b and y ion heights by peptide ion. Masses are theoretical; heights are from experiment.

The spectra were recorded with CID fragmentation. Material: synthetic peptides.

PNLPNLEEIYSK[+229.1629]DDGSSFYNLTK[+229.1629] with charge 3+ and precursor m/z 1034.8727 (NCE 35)
• 325.187[40] = b3
• 376.276[100] = y1
• 477.323[90] = y2
• 536.283[20] = b5
• 590.407[60] = y3
• 594.827[10] = y8^2
• 649.367[60] = b6
• 704.450[110] = y4
• 738.364[20] = y11^2
• 778.409[40] = b7
• 814.448[40] = b12^2
• 867.514[130] = y5
• 871.962[110] = b13^2
• 907.452[70] = b8
• 916.993[130] = y12^2
• 929.475[190] = b14^2
• 957.986[40] = b15^2
• 960.509[250] = y13^2
• 1001.502[70] = b16^2
• 1014.582[280] = y6
• 1020.536[50] = b9
• 1042.041[200] = y14^2
• 1098.583[180] = y15^2
• 1101.614[90] = y7
• 1118.552[50] = b18^2
• 1163.104[130] = y16^2
• 1183.599[30] = b10
• 1188.646[40] = y8
• 1200.084[20] = b19^2
• 1227.626[230] = y17^2
• 1245.668[220] = y9
• 1257.105[20] = b20^2
• 1270.631[20] = b11
• 1284.168[70] = y18^2
• 1313.647[30] = b21^2
• 1341.189[50] = y19^2
• 1360.695[90] = y10
• 1364.171[30] = b22^2
• 1389.716[999] = y20^2
• 1446.258[90] = y21^2
• 1475.722[70] = y11
• 1503.279[10] = y22^2
• 1914.965[20] = b15

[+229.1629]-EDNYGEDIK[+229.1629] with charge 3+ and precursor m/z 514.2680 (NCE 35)
• 245.184[40] = y2^2
• 302.697[70] = y3^2
• 359.213[30] = b1
• 367.218[200] = y4^2
• 376.276[999] = y1
• 395.729[70] = y5^2
• 474.240[20] = b2
• 477.261[40] = y6^2
• 489.360[400] = y2
• 588.283[10] = b3
• 591.796[140] = y8^2
• 604.387[659] = y3
• 733.429[330] = y4
• 751.346[20] = b4
• 790.451[240] = y5
• 808.367[20] = b5

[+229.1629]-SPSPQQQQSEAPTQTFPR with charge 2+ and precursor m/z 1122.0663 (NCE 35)
• 317.202[30] = b1
• 419.240[40] = y3
• 501.287[160] = b3
• 520.288[90] = y4
• 631.312[20] = y11^2
• 648.346[60] = y5
• 726.398[110] = b5
• 749.394[40] = y6
• 846.447[879] = y7
• 854.457[230] = b6
• 871.926[360] = y15^2
• 915.442[20] = y16^2
• 917.484[999] = y8
• 963.969[500] = y17^2
• 982.516[170] = b7
• 1046.526[170] = y9
• 1110.574[60] = b8
• 1133.559[310] = y10
• 1197.606[120] = b9
• 1261.617[200] = y11
• 1326.649[519] = b10
• 1389.676[210] = y12
• 1397.686[500] = b11
• 1494.739[10] = b12
• 1517.734[140] = y13
• 1595.786[20] = b13
• 1645.793[30] = y14
• 1723.845[60] = b14
• 1742.846[340] = y15
• 1824.893[20] = b15
• 1829.878[50] = y16
• 1926.930[360] = y17
• 1971.961[50] = b16

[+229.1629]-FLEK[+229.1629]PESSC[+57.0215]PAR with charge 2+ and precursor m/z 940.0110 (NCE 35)
• 339.155[20] = y6^2
• 343.209[80] = y3
• 377.239[330] = b1
• 490.323[150] = b2
• 503.239[70] = y4
• 590.271[80] = y5
• 601.863[20] = b6^2
• 619.365[450] = b3
• 630.832[669] = y9^2
• 645.379[20] = b7^2
• 677.304[789] = y6
• 688.895[30] = b8^2
• 695.353[30] = y10^2
• 751.895[290] = y11^2
• 768.910[160] = b9^2
• 806.346[50] = y7
• 852.955[400] = b11^2
• 903.399[999] = y8
• 976.623[649] = b4
• 1073.676[50] = b5
• 1202.719[410] = b6
• 1260.657[539] = y9
• 1289.751[60] = b7
• 1376.783[20] = b8
• 1389.699[190] = y10
• 1502.783[330] = y11
• 1536.813[160] = b9
• 1633.866[40] = b10
• 1704.903[110] = b11

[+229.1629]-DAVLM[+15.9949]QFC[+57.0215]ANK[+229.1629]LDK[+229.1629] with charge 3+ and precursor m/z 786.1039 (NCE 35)
• 345.197[210] = b1
• 376.276[749] = y1
• 416.234[170] = b2
• 481.326[50] = y4^2
• 491.303[110] = y2
• 515.303[260] = b3
• 538.347[100] = y5^2
• 573.866[80] = y6^2
• 604.387[170] = y3
• 628.387[250] = b4
• 653.881[160] = y7^2
• 727.416[140] = y8^2
• 775.422[90] = b5
• 791.445[90] = y9^2
• 864.963[110] = y10^2
• 876.963[200] = b11^2
• 903.481[60] = b6
• 921.505[170] = y11^2
• 933.505[210] = b12^2
• 961.645[70] = y4
• 971.039[50] = y12^2
• 991.018[999] = b13^2
• 1006.557[170] = y13^2
• 1050.549[50] = b7
• 1075.688[70] = y5
• 1146.725[70] = y6
• 1210.580[20] = b8
• 1281.617[20] = b9
• 1306.755[30] = y7
• 1395.660[30] = b10
• 1453.824[10] = y8

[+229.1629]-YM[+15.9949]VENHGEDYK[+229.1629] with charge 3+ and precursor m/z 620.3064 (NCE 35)
• 376.276[888] = y1
• 489.248[389] = y6^2
• 538.755[111] = b7^2
• 539.339[999] = y2
• 540.269[222] = b2
• 546.270[389] = y7^2
• 603.277[500] = b8^2
• 610.791[444] = y8^2
• 654.366[389] = y3
• 660.790[444] = b9^2
• 733.843[333] = y10^2
• 742.322[666] = b10^2
• 768.380[222] = b4
• 783.409[278] = y4
• 840.430[833] = y5
• 882.423[278] = b5

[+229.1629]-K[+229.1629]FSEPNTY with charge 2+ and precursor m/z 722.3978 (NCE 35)
• 283.129[24] = y2
• 397.172[60] = y3
• 494.225[205] = y4
• 524.316[253] = b5^2
• 581.337[855] = b6^2
• 587.428[144] = b1
• 623.267[505] = y5
• 631.861[999] = b7^2
• 734.497[36] = b2
• 821.529[72] = b3
• 857.368[24] = y7
• 950.571[457] = b4
• 1161.667[12] = b6

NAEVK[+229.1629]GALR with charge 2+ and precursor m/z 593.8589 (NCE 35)
• 175.119[200] = y1
• 186.087[90] = b2
• 288.203[70] = y2
• 315.130[180] = b3
• 359.240[70] = y3
• 386.232[60] = b5^2
• 387.263[120] = y5^2
• 414.198[30] = b4
• 416.262[250] = y4
• 436.798[999] = y6^2
• 450.261[70] = b7^2
• 501.319[420] = y7^2
• 506.803[160] = b8^2
• 536.837[430] = y8^2
• 771.456[340] = b5
• 773.519[260] = y5
• 828.478[80] = b6
• 872.588[170] = y6
• 899.515[330] = b7
• 1001.630[70] = y7
• 1012.599[539] = b8

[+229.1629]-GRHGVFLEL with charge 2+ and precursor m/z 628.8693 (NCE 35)
• 261.145[20] = y2
• 319.190[20] = b4^2
• 368.724[70] = b5^2
• 442.259[250] = b6^2
• 443.293[60] = b2
• 498.801[230] = b7^2
• 563.322[999] = b8^2
• 580.352[20] = b3
• 736.442[30] = b5
• 814.446[50] = y7
• 883.510[40] = b6
• 970.547[10] = y8
• 996.594[30] = b7